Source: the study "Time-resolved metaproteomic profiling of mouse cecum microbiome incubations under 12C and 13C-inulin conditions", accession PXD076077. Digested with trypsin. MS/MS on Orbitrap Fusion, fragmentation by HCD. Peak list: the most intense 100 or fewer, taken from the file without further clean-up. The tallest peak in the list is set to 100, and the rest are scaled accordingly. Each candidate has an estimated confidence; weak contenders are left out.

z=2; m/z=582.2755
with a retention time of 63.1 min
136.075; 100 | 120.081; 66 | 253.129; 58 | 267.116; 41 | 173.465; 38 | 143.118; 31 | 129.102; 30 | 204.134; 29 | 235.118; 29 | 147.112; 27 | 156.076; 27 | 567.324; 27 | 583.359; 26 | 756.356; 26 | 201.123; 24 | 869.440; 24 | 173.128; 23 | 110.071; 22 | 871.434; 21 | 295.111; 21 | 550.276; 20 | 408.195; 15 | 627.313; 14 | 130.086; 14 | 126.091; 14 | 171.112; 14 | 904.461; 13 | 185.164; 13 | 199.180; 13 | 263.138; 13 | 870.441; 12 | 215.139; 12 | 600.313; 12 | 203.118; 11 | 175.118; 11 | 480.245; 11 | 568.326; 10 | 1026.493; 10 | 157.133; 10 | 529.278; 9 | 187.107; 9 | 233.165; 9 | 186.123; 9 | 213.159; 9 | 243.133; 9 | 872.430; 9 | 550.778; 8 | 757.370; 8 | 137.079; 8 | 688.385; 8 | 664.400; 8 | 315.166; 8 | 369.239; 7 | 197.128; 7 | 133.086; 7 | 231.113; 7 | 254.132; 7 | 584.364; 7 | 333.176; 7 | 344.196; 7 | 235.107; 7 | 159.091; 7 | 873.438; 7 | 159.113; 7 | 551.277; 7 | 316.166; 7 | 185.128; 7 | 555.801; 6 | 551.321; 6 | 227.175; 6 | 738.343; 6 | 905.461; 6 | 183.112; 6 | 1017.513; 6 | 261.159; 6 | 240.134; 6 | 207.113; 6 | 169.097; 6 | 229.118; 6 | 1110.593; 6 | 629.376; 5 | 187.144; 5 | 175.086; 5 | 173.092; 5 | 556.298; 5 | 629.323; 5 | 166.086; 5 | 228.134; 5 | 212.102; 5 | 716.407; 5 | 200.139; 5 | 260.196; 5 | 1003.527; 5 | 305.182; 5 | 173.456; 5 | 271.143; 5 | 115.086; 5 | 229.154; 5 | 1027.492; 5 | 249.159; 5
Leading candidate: M(ox)FLEFFEGK (firm)
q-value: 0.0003 | Measured neutral mass: 1162.536 Da
Identified fragments:
m/z 120.081: imm. F
m/z 129.102: y1-H2O
m/z 130.086: y1-NH3
m/z 147.112: y1
m/z 186.123: y2-H2O
m/z 187.107: y2-NH3
m/z 204.134: y2
m/z 231.113: b2-CH4SO
m/z 267.116: a2
m/z 295.111: b2
m/z 315.166: y3-H2O
m/z 333.176: y3
m/z 344.196: b3-CH4SO
m/z 408.195: b3
m/z 480.245: y4
m/z 550.276: p-CH4SO²⁺
m/z 550.778: p-CH4SO²⁺ 13C
m/z 551.277: p-CH4SO²⁺ 13C2
m/z 627.313: y5
m/z 738.343: y6-H2O
m/z 756.356: y6
m/z 869.440: y7
m/z 870.441: y7 13C